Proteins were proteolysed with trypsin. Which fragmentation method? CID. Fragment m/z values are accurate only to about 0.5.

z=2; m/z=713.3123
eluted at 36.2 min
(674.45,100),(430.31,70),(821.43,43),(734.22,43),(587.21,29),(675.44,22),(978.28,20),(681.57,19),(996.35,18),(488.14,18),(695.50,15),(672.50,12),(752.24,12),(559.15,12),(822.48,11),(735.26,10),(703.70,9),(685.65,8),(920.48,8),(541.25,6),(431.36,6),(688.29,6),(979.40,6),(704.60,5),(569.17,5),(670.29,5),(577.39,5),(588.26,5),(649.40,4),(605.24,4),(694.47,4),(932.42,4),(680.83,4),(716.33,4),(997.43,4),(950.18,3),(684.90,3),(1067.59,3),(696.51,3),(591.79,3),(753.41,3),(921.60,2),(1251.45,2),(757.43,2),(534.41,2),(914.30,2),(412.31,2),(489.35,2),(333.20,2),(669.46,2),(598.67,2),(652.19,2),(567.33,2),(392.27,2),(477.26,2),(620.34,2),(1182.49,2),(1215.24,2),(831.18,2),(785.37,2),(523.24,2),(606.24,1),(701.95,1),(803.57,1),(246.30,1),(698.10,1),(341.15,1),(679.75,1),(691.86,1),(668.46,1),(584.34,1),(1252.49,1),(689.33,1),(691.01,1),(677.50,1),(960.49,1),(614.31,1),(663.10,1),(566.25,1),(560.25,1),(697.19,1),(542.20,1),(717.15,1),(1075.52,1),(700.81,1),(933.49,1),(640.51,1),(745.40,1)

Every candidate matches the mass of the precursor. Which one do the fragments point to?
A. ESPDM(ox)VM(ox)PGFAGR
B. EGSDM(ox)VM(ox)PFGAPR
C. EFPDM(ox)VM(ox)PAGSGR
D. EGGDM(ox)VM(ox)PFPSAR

D. Match counts for b and y ions: 5 for A, 2 for B, 5 for C and 16 for D.

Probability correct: 99%
Fragment annotation: 674.45 [y6]; 430.31 [y4]; 821.43 [y7]; 734.22 [b7-H2O]; 587.21 [b6-H2O]; 675.44 [y6 iso1]; 978.28 [b9-H2O]; 996.35 [b9]; 488.14 [b5-H2O]; 752.24 [b7]; 822.48 [y7 iso1]; 735.26 [b7-H2O iso1]; 920.48 [y8]; 431.36 [y4 iso1]; 577.39 [y5]; 605.24 [b6]; 997.43 [b9 iso1]; 1067.59 [y9]; 591.79 [y10++]; 753.41 [b7 iso1]; 921.60 [y8 iso1]; 1251.45 [b12]; 534.41 [y9++]; 412.31 [y4-H2O]; 333.20 [y3]; 606.24 [b6 iso1]; 1252.49 [b12 iso1]